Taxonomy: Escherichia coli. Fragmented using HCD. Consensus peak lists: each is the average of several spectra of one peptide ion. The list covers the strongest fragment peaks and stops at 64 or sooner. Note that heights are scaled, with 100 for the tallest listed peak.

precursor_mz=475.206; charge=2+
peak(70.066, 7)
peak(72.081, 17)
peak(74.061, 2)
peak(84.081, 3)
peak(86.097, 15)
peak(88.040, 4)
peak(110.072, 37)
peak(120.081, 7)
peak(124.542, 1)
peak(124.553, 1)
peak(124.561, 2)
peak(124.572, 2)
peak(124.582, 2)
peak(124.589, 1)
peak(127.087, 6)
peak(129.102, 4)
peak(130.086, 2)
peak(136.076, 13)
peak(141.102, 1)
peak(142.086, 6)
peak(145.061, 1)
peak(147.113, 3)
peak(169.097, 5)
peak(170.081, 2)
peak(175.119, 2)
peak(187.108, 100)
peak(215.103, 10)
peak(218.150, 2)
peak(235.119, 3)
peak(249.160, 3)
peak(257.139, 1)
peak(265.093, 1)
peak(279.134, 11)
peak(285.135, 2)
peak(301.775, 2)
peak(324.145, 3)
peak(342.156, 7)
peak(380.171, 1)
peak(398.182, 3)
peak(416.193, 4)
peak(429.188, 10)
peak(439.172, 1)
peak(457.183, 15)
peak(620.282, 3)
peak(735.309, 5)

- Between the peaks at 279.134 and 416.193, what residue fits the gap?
  A gap of 137.059 fits histidine (H), residue mass 137.059.

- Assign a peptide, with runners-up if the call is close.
  DVDGFHPY (almost certain, 99%)

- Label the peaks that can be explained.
  y2 279.13 | y3 416.19 | y5 620.28 | y6 735.31 | b2 215.10 | y3-18 398.18 | a1 88.04 | a2 187.11 | internal HP 235.12 | internal FH-28 257.14 | internal FH 285.14 | internal GFH 342.16 | internal DGFH 457.18 | P immonium 70.07 | V immonium 72.08 | H immonium 110.07 | F immonium 120.08 | Y immonium 136.08

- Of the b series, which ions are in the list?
  b2.